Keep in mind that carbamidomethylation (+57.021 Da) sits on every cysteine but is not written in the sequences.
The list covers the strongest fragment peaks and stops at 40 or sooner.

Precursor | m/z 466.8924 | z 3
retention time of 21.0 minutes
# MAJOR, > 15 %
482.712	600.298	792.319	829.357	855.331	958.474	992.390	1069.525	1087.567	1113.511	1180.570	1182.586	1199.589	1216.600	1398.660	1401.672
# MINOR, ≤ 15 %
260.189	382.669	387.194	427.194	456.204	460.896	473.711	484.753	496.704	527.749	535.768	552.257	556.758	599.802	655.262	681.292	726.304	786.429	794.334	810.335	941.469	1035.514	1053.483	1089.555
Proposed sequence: (pyro)-QAEEEREHFLK (95%)
PTMs: cyclisation to pyroglutamate on the N-terminus | Elemental formula: C61H91N17O21 | Mass error: -1.6 ppm | Explained intensity: 52% | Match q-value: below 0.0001 | Protein match: Ferritin (SAMN05444388_109126, A0A1M5S586) | Species: Flavobacterium johnsoniae | Order taken from the database: Q1-A2, E4-R6, F9-K11
Fragment assignments:
460.896 prec-H2O³⁺
496.704 b8²⁺
535.768 y8-NH3²⁺
599.802 y9-H2O²⁺
600.298 y9-NH3²⁺
726.304 b6
855.331 b7
941.469 y7-NH3
992.390 b8
1069.525 y8-H2O
1087.567 y8
1199.589 y9-NH3
1216.600 y9
1398.660 prec

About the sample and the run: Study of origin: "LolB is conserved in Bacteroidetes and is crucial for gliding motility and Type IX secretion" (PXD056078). The sample was prepared from Flavobacterium johnsoniae. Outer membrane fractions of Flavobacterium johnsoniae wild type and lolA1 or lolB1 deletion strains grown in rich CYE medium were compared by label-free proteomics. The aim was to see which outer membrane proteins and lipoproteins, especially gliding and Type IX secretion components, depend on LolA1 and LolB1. The proteins underwent trypsin digestion. Instrument: timsTOF Pro.